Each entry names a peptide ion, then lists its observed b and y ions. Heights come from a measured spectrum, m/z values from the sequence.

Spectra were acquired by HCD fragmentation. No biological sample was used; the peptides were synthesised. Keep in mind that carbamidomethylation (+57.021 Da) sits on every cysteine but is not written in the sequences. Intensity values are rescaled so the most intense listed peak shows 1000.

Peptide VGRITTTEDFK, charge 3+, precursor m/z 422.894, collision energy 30
147.113/350 y1+
157.097/40 b2+
264.169/20 b5++
294.181/1000 y2+
313.198/140 b3+
320.153/30 y5++
409.208/240 y3+
426.282/60 b4+
527.330/190 b5+
538.251/240 y4+
584.304/810 y10++
628.378/100 b6+
639.298/380 y5+
729.425/40 b7+
740.346/150 y6+
841.394/30 y7+

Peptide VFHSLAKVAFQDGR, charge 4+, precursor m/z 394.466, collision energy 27
175.119/90 y1+
232.140/870 y2+
247.144/30 b2+
311.651/30 y5++
347.167/1000 y3+
384.203/160 b3+
392.229/100 b7++
410.233/10 b11+++
441.763/40 b8++
443.574/240 y12+++
460.751/60 y8++
471.235/70 b4+
475.226/340 y4+
477.282/90 b9++
492.597/250 y13+++
496.270/90 y9++
550.816/90 b10++
552.812/40 y10++
584.319/40 b5+
596.328/320 y11++
622.294/190 y5+
655.356/100 b6+
693.331/310 y6+
783.451/60 b7+
792.400/160 y7+
882.520/10 b8+
920.495/30 y8+
953.557/30 b9+

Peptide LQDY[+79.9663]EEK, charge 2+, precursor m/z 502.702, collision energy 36
147.113/380 y1+
242.150/170 b2+
276.155/420 y2+
405.198/150 y3+
648.228/340 y4+
763.255/1000 y5+
891.313/60 y6+

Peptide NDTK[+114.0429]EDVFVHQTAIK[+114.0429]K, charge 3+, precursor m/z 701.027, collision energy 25
147.113/50 y1+
230.077/120 b2+
331.125/40 b3+
389.251/60 y2+
470.272/160 y7++
519.806/30 y8++
573.263/70 b4+
573.372/40 y4+
593.341/130 y9++
642.875/130 y10++
650.302/60 b10++
674.420/100 y5+
700.388/1000 y11++
714.331/40 b11++
764.910/460 y12++
802.478/90 y6+
885.979/220 y13++
916.401/40 b7+
936.502/180 y14++
939.537/80 y7+
994.016/60 y15++

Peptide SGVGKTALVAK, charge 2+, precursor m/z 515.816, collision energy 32
145.061/100 b2+
147.113/810 y1+
218.150/1000 y2+
244.129/160 b3+
301.151/50 b4+
317.218/190 y3+
365.745/60 y7++
394.255/330 y8++
407.245/30 b9++
429.246/100 b5+
430.302/70 y4+
443.790/280 y9++
472.300/250 y10++
501.340/100 y5+
530.293/100 b6+
601.330/180 b7+
602.387/420 y6+
714.414/550 b8+
730.482/130 y7+
787.504/670 y8+
813.483/430 b9+
884.520/180 b10+
886.572/40 y9+

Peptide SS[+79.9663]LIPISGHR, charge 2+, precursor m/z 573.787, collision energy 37
175.119/80 y1+
255.038/20 b2+
312.178/10 y2+
333.688/70 y6++
368.122/20 b3+
369.199/20 y3+
456.231/120 y4+
569.315/50 y5+
666.368/1000 y6+
779.452/50 y7+

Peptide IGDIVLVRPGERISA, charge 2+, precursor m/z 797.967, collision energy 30
177.087/20 y2+
286.140/120 b3+
399.224/60 b4+
446.272/70 y4+
492.783/20 y9++
498.292/80 b5+
510.814/10 b10++
549.325/30 y10++
598.859/20 y11++
611.376/30 b6+
653.385/140 b12++
655.401/1000 y12++
709.928/20 b13++
710.445/40 b7+
712.915/60 y13++
729.389/160 y7+
741.425/30 y14++
753.444/60 b14++
866.546/90 b8+
885.490/20 y8+
1097.643/10 y10+
1149.663/50 b11+

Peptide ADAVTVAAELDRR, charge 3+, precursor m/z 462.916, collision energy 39
166.114/250 y2++
175.119/710 y1+
187.071/1000 b2+
258.108/470 b3+
280.169/110 y4++
331.220/650 y2+
344.690/30 y5++
357.177/20 b4+
380.209/100 y6++
415.728/310 y7++
446.247/20 y3+
465.262/260 y8++
515.786/720 y9++
559.331/30 y4+
565.320/210 y10++
600.838/250 y11++
658.352/80 y12++
688.374/20 y5+
699.367/30 b8+
759.411/40 y6+
830.448/80 y7+
929.516/20 y8+
1030.564/20 y9+

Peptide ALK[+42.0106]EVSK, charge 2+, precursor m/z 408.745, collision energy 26
147.113/60 y1+
185.128/160 b2+
234.145/110 y2+
316.684/80 y5++
333.213/90 y3+
355.234/70 b3+
373.226/270 y6++
462.256/170 y4+
484.277/30 b4+
632.361/1000 y5+
745.445/120 y6+

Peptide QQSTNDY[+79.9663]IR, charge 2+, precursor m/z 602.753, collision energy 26
175.119/230 y1+
257.124/220 b2+
288.203/160 y2+
344.156/40 b3+
380.655/40 y5++
431.179/130 y6++
474.695/330 y7++
531.233/300 y3+
538.724/50 y8++
646.260/510 y4+
760.303/730 y5+
861.350/430 y6+
948.382/1000 y7+

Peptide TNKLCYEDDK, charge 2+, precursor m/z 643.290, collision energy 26
147.113/160 y1+
216.098/260 b2+
262.140/700 y2+
309.157/30 b5++
344.193/180 b3+
377.167/150 y3+
457.277/320 b4+
506.209/100 y4+
535.745/620 y8++
592.766/290 y9++
617.308/130 b5+
669.273/230 y5+
780.371/50 b6+
829.303/750 y6+
909.413/80 b7+
942.387/1000 y7+
1024.440/430 b8+
1070.482/380 y8+
1139.467/170 b9+

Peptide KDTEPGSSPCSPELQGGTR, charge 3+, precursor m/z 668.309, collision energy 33
175.119/30 y1+
244.129/70 b2+
276.167/10 y2+
314.650/10 b6++
333.188/30 y3+
345.177/10 b3+
390.210/270 y4+
429.227/370 y8++
472.743/60 y9++
474.219/170 b4+
518.268/250 y5+
530.224/10 b10++
601.285/200 y11++
628.294/50 b6+
631.352/350 y6+
644.801/10 y12++
715.326/100 b7+
760.395/180 y7+
765.354/90 y15++
802.358/380 b8+
857.448/1000 y8+
944.480/390 y9+
1059.441/60 b10+
1104.510/120 y10+
1146.473/130 b11+
1201.563/100 y11+
1372.568/30 b13+
1485.653/10 b14+

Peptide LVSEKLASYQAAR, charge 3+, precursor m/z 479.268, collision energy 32
175.119/130 y1+
213.160/260 b2+
246.156/60 y2+
317.193/250 y3+
371.229/20 b7++
429.234/20 b4+
445.252/300 y4+
496.277/30 b9++
504.285/380 y9++
557.329/50 b5+
560.306/20 b10++
568.807/40 y10++
608.315/200 y5+
612.323/410 y11++
661.857/140 y12++
670.413/30 b6+
695.347/500 y6+
741.451/20 b7+
766.384/1000 y7+
828.483/20 b8+
879.468/660 y8+
1007.563/100 y9+